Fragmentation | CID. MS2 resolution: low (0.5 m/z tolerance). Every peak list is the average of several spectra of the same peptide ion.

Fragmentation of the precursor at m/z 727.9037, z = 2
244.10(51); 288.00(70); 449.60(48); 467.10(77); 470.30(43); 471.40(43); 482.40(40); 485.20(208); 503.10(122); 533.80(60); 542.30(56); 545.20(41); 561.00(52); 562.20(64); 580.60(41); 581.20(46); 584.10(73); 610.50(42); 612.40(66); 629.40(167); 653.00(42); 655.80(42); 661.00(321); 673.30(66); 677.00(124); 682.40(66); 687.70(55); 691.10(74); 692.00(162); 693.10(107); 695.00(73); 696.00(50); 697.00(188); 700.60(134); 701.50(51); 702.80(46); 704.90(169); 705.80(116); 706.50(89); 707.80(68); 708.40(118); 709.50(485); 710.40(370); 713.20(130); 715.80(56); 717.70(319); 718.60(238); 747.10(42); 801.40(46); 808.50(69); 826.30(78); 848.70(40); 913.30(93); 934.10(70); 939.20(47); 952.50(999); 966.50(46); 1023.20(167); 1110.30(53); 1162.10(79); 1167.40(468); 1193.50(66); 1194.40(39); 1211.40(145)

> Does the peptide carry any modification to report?
The answer is no.

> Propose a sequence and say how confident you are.
TWGSAPLLSANLPK (99%)

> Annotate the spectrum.
244.10 y2, 542.30 y5, 629.40 y6, 952.50 y9, 1023.20 y10, 1167.40 y12, 288.00 b2, 503.10 b5, 713.20 b7, 826.30 b8, 913.30 b9, 1211.40 b12, 485.20 b5-18, 966.50 b10-18, 1193.50 b12-18

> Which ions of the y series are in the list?
y2, y5, y6, y9, y10 and y12.

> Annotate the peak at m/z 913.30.
Ion b9 is the peak at m/z 913.30: the first 9 residues (TWGSAPLLS), charge 1+.